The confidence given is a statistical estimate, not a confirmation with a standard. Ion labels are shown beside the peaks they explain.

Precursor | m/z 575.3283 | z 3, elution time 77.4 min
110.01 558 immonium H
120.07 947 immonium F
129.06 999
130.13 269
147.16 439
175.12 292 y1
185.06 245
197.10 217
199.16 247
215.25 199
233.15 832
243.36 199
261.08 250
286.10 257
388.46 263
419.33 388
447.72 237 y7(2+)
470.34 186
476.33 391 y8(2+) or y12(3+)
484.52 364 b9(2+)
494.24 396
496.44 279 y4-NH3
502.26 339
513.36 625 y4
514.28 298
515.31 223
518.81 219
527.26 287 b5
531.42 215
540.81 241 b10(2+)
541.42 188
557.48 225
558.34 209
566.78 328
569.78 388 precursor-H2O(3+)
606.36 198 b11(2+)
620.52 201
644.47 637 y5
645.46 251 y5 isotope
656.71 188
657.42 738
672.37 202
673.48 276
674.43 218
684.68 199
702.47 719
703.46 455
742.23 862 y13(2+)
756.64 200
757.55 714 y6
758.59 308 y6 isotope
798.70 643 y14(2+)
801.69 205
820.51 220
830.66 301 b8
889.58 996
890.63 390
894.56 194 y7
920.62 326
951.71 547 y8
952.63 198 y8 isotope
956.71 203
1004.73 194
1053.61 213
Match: KIGDLFVGHLMPQLR
Match probability: 99%
Close rivals: n/a
Mods: none; Formula: C79H130N22O19S; Theoretical neutral mass: 1722.9603 Da; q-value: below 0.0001

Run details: Source organism: Toxoplasma gondii. Protease: trypsin. Instrument | Orbitrap Eclipse. Fragment tolerance: 0.5 m/z.